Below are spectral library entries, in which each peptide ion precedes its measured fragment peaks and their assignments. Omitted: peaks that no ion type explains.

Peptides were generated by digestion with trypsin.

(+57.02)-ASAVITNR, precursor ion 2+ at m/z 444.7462
86.095 / 3% Imm-L/I
101.070 / 14% a1
175.118 / 5% y1
269.121 / 17% b3-H2O
272.130 / 4% y2-NH3
287.134 / 9% b3
373.178 / 4% y3-NH3
386.198 / 11% b4
390.216 / 7% y3
503.289 / 46% y4
602.361 / 42% y5
673.399 / 100% y6
742.413 / 5% y7-H2O
760.439 / 35% y7
Certainty: fairly confident

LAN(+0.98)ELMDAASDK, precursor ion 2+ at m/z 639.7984
102.055 / 38% Imm-E
129.102 / 100% y1-H2O
130.086 / 33% y1-NH3
147.113 / 45% y1
157.134 / 96% a2
185.129 / 41% b2
316.114 / 9% int(AN(+0.98)E)
349.172 / 14% y3
358.161 / 10% int(N(+0.98)EL)
429.200 / 9% b4
491.245 / 33% y5
606.274 / 16% y6
737.312 / 29% y7
850.393 / 49% y8
1094.454 / 46% y10
1165.497 / 9% y11
Certainty: confident

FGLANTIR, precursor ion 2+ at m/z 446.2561
86.096 / 82% Imm-L/I
87.055 / 2% Imm-N
120.081 / 100% Imm-F
157.133 / 4% int(LA-CO)
175.119 / 11% y1
177.101 / 10% a2
185.128 / 3% int(LA)
205.097 / 17% b2
288.202 / 3% y2
318.181 / 4% b3
389.252 / 3% y3
503.292 / 16% y4
574.330 / 30% y5
687.412 / 5% y6
744.434 / 16% y7
Certainty: confident

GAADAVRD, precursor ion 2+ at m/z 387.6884
101.070 / 11% a2
129.065 / 22% b2
200.100 / 12% b3
290.143 / 11% y2
315.126 / 4% b4
327.214 / 3% int(AVR)
372.187 / 3% y3-NH3
442.241 / 4% y4-H2O
460.253 / 54% y4
557.267 / 3% y5-H2O
575.280 / 79% y5
628.297 / 4% y6-H2O
646.314 / 100% y6
774.374 / 16% precursor
Certainty: fairly confident

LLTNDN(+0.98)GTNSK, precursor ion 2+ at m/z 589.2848
86.097 / 16% Imm-L/I
199.177 / 36% a2
215.136 / 3% int(LT)
227.171 / 18% b2
234.142 / 5% y2
328.222 / 3% b3
331.122 / 2% int(TND)
331.158 / 3% y3-NH3
348.185 / 7% y3
449.230 / 3% y4
488.247 / 3% y5-H2O
506.255 / 21% y5
621.282 / 14% y6
718.299 / 3% y7-H2O
736.312 / 14% y7
833.331 / 4% y8-NH3
850.355 / 25% y8
933.396 / 3% y9-H2O
934.391 / 8% y9-NH3
951.404 / 100% y9
1046.474 / 4% y10-H2O
1064.483 / 11% y10
Certainty: confident